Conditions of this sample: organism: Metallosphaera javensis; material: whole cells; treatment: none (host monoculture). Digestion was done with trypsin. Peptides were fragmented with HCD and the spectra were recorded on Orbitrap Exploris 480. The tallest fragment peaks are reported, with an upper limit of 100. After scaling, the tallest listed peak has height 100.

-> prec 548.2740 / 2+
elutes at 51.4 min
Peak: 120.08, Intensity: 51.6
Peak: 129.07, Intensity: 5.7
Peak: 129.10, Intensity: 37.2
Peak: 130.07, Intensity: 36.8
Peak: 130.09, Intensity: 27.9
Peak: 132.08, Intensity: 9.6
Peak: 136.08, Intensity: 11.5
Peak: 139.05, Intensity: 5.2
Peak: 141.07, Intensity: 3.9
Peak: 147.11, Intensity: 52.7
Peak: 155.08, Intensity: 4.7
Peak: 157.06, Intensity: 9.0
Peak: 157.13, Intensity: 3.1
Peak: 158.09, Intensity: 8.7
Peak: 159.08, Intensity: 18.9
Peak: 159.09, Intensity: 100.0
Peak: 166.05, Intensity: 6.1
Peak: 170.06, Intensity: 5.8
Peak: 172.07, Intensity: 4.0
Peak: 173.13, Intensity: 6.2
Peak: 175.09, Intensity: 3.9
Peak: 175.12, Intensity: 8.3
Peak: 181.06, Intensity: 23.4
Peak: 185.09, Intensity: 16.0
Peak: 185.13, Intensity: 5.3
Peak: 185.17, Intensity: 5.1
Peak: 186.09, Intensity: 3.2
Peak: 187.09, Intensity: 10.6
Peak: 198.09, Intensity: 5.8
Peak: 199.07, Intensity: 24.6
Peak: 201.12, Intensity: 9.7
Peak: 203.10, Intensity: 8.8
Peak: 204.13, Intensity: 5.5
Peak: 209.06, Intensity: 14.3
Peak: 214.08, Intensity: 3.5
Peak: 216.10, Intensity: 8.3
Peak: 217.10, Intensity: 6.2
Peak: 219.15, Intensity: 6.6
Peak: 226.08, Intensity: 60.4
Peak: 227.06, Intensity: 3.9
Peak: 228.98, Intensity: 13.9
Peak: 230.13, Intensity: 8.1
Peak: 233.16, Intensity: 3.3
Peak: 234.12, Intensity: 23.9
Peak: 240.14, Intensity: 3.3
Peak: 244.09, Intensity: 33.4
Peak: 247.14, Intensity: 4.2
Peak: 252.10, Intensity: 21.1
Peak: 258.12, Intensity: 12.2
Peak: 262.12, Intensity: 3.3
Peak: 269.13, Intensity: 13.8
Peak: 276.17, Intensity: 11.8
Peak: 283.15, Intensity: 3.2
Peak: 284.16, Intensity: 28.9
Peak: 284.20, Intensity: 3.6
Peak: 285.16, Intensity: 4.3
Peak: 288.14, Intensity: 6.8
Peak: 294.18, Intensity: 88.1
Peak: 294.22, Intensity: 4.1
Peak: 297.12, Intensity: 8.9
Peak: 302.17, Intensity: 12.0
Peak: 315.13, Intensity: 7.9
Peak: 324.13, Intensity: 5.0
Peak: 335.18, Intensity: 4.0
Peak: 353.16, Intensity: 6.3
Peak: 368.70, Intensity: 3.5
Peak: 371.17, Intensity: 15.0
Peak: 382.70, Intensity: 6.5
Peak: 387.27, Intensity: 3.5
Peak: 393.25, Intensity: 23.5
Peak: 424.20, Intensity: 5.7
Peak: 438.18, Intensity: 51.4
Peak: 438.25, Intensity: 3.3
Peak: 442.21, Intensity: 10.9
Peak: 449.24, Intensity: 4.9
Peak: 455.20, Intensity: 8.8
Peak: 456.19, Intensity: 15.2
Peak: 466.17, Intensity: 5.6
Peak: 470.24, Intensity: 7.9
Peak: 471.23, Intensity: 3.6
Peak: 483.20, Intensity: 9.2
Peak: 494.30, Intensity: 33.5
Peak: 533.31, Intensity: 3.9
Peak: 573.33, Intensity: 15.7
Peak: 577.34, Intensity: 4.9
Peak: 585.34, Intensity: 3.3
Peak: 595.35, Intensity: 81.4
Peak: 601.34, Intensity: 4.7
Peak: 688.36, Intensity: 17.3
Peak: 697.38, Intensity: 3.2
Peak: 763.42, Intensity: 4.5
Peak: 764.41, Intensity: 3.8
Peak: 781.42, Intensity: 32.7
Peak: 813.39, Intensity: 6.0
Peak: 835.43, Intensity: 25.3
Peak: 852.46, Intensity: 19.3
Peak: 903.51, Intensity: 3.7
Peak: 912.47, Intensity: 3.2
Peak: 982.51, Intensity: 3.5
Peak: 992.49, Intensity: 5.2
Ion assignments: 159.09: immonium W; 294.18: y2; 595.35: y5; 226.08: b2-H2O; 147.11: y1; 120.08: immonium F; 129.10: y1-H2O; 494.30: y4; 244.09: b2; 781.42: y6; 284.16: internal TTV-H2O; 130.09: y1-NH3; 835.43: y7-NH3; 393.25: y3; 852.46: y7; 185.09: internal TT-H2O; 258.12: internal AW; 302.17: internal TTV; 276.17: y2-H2O; 201.12: internal TV; 483.20: b4-H2O; 297.12: b3-H2O; 203.10: internal TT; 158.09: internal NA-CO; 216.10: a2; 230.13: internal AW-CO; 315.13: b3; 288.14: internal WT; 219.15: internal VF-CO; 382.70: y6-NH3^2; 173.13: internal TV-CO; 449.24: internal TTVF; 577.34: y5-H2O; 763.42: y6-H2O; 247.14: internal VF; 227.06: b2-NH3; 186.09: internal NA
Ranking:
#1 ENAWTTVFK (90%)
Theoretical neutral mass: 1094.5397 Da
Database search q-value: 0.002
Measured neutral mass: 1094.533 Da
Cleavage: one end was not made by the enzyme